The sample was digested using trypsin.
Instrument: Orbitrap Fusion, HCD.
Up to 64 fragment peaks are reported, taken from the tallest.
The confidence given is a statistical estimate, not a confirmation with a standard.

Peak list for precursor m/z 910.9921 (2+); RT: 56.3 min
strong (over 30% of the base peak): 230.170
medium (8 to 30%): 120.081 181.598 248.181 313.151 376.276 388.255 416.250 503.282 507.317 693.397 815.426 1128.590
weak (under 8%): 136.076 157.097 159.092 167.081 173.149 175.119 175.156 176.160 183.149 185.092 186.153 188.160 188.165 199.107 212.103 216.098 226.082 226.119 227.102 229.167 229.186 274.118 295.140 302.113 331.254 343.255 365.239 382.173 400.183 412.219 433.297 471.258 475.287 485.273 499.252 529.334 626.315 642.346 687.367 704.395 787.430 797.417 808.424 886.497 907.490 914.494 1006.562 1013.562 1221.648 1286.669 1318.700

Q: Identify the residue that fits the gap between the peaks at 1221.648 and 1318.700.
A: Measured gap 97.052 versus residue mass 97.053: a match to proline (P).

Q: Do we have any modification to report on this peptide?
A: Yes, it is modified: a TMT 6/10/11-plex tag on the N-terminus and a TMT 6/10/11-plex tag on K11.

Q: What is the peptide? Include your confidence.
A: [TMT6plex]-WSPSQVVDWMK[TMT6plex]
Posterior probability: 0.99
Alternative assignments: none in contention

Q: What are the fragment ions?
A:
  157.097 int(SP-28)
  159.092 Imm-W
  167.081 int(SP-18)
  185.092 int(SP)
  216.098 int(SQ)
  230.170 cleaved tag
  274.118 int(DW-28)
  295.140 int(PSQ-18)
  302.113 int(DW)
  313.151 int(PSQ)
  376.276 y1
  388.255 a1
  400.183 int(SPSQ)
  412.219 int(PSQV)
  416.250 b1
  475.287 a2
  485.273 b2-18
  503.282 b2
  507.317 y2
  626.315 int(PSQVVD)
  687.367 b4
  693.397 y3
  787.430 a5
  797.417 b5-18
  808.424 y4
  815.426 b5
  886.497 a6
  907.490 y5
  914.494 b6
  1006.562 y6
  1013.562 b7
  1128.590 b8
  1221.648 y8
  1318.700 y9